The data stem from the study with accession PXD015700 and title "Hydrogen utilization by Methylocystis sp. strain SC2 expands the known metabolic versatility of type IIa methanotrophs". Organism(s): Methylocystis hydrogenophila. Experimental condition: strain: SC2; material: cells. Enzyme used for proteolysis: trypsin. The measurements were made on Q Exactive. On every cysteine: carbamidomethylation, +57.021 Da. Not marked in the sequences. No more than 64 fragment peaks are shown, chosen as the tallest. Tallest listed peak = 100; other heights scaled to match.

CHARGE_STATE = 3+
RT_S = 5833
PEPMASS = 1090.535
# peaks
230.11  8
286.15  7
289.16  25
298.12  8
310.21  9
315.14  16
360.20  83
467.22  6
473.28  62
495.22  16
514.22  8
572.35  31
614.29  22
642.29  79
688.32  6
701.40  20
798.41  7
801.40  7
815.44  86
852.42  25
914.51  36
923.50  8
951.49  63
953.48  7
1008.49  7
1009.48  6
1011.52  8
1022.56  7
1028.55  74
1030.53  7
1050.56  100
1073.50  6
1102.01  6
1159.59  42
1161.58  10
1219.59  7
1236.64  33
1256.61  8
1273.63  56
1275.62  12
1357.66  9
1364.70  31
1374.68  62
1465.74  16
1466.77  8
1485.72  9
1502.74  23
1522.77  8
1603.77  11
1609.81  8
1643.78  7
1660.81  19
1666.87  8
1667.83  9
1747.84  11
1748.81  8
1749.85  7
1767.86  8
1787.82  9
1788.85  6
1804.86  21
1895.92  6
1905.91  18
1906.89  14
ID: LDEHFPLVVWQTGSGTQTNMNVNEVIANR 99%
Matched intensity: 90%; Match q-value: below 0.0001; Protein match: Fumarate hydratase class II (fumC, A0ABX6ELF4); Residues: 86-114; Stretches of unproven order: L1-H4, P6-L7, N28-R29
Ion assignments: {"230.11": "int. QT", "286.15": "int. VW", "289.16": "y2+", "310.21": "int. PLV", "315.14": "int. WQ", "360.20": "y3+", "467.22": "a4+", "473.28": "y4+", "495.22": "b4+", "572.35": "y5+", "614.29": "a5+", "642.29": "b5+", "701.40": "y6+", "798.41": "y7-NH3+", "815.44": "y7+", "852.42": "b7+", "914.51": "y8+", "923.50": "a8+", "951.49": "b8+", "1008.49": "y19-H2O++", "1011.52": "y9-NH3+", "1028.55": "y9+", "1050.56": "b9+", "1102.01": "y20-NH3++", "1159.59": "y10+", "1219.59": "b22-NH3++", "1236.64": "b10+", "1256.61": "y11-NH3+", "1273.63": "y11+", "1357.66": "y12-NH3+", "1364.70": "b11+", "1374.68": "y12+", "1465.74": "b12+", "1485.72": "y13-NH3+", "1502.74": "y13+", "1522.77": "b13+", "1603.77": "y14+", "1609.81": "b14+", "1643.78": "y15-NH3+", "1660.81": "y15+", "1747.84": "y16+", "1749.85": "b16-H2O+", "1767.86": "b16+", "1787.82": "y17-NH3+", "1804.86": "y17+", "1895.92": "b17+", "1905.91": "y18+"}